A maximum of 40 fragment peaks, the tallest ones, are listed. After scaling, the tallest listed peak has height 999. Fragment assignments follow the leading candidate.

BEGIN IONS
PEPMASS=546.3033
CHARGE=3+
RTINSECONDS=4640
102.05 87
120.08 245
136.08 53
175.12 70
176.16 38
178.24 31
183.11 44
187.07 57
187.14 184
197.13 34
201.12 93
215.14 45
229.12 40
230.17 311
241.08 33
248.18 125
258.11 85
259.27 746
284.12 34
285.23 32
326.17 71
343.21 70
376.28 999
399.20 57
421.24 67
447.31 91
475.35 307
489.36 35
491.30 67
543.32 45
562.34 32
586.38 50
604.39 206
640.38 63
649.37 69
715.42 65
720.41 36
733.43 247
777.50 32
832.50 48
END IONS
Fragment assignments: y1 (376.28), y2 (475.35), y3 (604.39), y4 (733.43), y5 (832.50), b2 (215.14), y3-H2O (586.38), y4-H2O (715.42), b2-H2O (197.13), a2 (187.14), int. GE (187.07), int. VE-CO (201.12), int. VE (229.12), int. GEA (258.11), imm(E) (102.05), imm(F) (120.08), whole tag (230.17)
Likeliest peptide: TLGEAVSFVEEVK[TMT6plex]
Match confidence: confident, 99%
PTMs: a TMT 6/10/11-plex tag on K13; Elemental formula: C71[13C]4H122N15[15N]O24; Theoretical neutral mass: 1635.8922 Da; Share of listed intensity explained: 62%; Protein match: Triosephosphate isomerase (tpiA, P27876); Residues: 15-27; Order taken from the database: T1-L2, G3-F8

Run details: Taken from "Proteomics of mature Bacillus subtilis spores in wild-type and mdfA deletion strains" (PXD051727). The sample comes from Bacillus subtilis PY79. Recorded for this sample: strain: PY79; material: mature spores; extract: high pH reversed-phase peptide fraction; fraction: 1. Proteolytic enzyme: trypsin. Recorded on Orbitrap Fusion.